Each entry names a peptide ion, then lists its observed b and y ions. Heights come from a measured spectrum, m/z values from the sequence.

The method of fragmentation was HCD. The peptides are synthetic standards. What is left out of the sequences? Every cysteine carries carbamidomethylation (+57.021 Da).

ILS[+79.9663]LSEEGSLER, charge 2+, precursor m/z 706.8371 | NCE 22
175.119 / 1999 = y(1)
227.175 / 4599 = b(2)
304.162 / 1400 = y(2)
394.174 / 3701 = b(3)
417.246 / 2700 = y(3)
504.278 / 1400 = y(4)
561.299 / 4499 = y(5)
594.290 / 1400 = b(5)
650.295 / 2800 = y(11)²⁺
690.342 / 4199 = y(6)
819.384 / 4099 = y(7)
852.375 / 1899 = b(7)
906.416 / 9999 = y(8)
1019.500 / 2400 = y(9)
1186.499 / 7797 = y(10)
1299.583 / 1500 = y(11)

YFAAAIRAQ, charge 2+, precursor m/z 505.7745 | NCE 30
147.076 / 800 = y(1)
218.114 / 100 = y(2)
311.139 / 3000 = b(2)
374.215 / 500 = y(3)
382.176 / 1400 = b(3)
424.243 / 200 = y(8)²⁺
453.213 / 200 = b(4)
487.299 / 1400 = y(4)
558.336 / 2600 = y(5)
629.373 / 3701 = y(6)
700.410 / 9999 = y(7)
847.478 / 1100 = y(8)

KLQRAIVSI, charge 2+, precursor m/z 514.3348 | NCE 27
132.102 / 1700 = y(1)
219.134 / 7499 = y(2)
242.186 / 600 = b(2)
299.195 / 300 = b(5)²⁺
318.202 / 1300 = y(3)
355.737 / 3501 = b(6)²⁺
370.245 / 100 = b(3)
405.271 / 9999 = b(7)²⁺
448.787 / 6699 = b(8)²⁺
450.287 / 100 = y(8)²⁺
526.346 / 500 = b(4)
597.383 / 600 = b(5)
658.425 / 800 = y(6)
710.467 / 3999 = b(6)
786.483 / 4199 = y(7)
809.536 / 7299 = b(7)
896.568 / 1700 = b(8)
899.567 / 4899 = y(8)

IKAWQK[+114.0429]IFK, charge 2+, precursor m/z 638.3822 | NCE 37
147.113 / 7099 = y(1)
242.186 / 5000 = b(2)
294.181 / 5698 = y(2)
313.223 / 2500 = b(3)
407.265 / 1300 = y(3)
581.840 / 2199 = y(8)²⁺
649.403 / 5600 = y(4)
777.462 / 3701 = y(5)
869.499 / 1899 = b(6)
963.541 / 4099 = y(6)
1034.578 / 9999 = y(7)

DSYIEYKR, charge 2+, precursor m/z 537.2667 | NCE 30
175.119 / 1500 = y(1)
203.066 / 1300 = b(2)
303.214 / 500 = y(2)
354.706 / 1500 = y(5)²⁺
366.130 / 2199 = b(3)
436.237 / 3601 = y(6)²⁺
466.277 / 3100 = y(3)
479.214 / 400 = b(4)
479.753 / 2199 = y(7)²⁺
595.320 / 9999 = y(4)
608.256 / 100 = b(5)
708.404 / 8197 = y(5)
871.467 / 2800 = y(6)
958.499 / 100 = y(7)

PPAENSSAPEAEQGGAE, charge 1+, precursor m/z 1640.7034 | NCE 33
195.113 / 900 = b(2)
266.150 / 1999 = b(3)
395.193 / 6000 = b(4)
461.199 / 1600 = y(5)
509.235 / 3300 = b(5)
596.267 / 3798 = b(6)
683.299 / 2900 = b(7)
754.337 / 9999 = b(8)
887.374 / 8798 = y(9)
958.411 / 1800 = y(10)
980.432 / 3798 = b(10)
1051.469 / 1600 = b(11)
1180.512 / 2800 = b(12)
1308.570 / 1100 = b(13)
1543.651 / 800 = y(16)

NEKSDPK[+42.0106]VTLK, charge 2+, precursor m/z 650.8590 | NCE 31
147.113 / 1999 = y(1)
244.093 / 1999 = b(2)
260.197 / 1300 = y(2)
361.245 / 2700 = y(3)
372.188 / 500 = b(3)
421.206 / 800 = b(7)²⁺
459.220 / 700 = b(4)
460.313 / 1100 = y(4)
470.740 / 100 = b(8)²⁺
521.264 / 800 = b(9)²⁺
529.316 / 5497 = y(9)²⁺
574.247 / 2600 = b(5)
593.838 / 900 = y(10)²⁺
630.419 / 200 = y(5)
671.299 / 200 = b(6)
727.471 / 9999 = y(6)
841.405 / 900 = b(7)
842.498 / 2300 = y(7)
929.530 / 8700 = y(8)
940.473 / 1100 = b(8)
1041.521 / 500 = b(9)
1057.625 / 2700 = y(9)
1154.605 / 200 = b(10)

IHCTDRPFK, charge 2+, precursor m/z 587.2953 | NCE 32
147.113 / 200 = y(1)
251.150 / 5698 = b(2)
391.234 / 400 = y(3)
411.181 / 900 = b(3)
462.224 / 300 = y(7)²⁺
514.243 / 300 = b(8)²⁺
530.753 / 9901 = y(8)²⁺
547.335 / 1000 = y(4)
627.255 / 300 = b(5)
662.362 / 300 = y(5)
763.410 / 1899 = y(6)
783.357 / 300 = b(6)
923.440 / 9999 = y(7)
1027.478 / 100 = b(8)
1060.499 / 300 = y(8)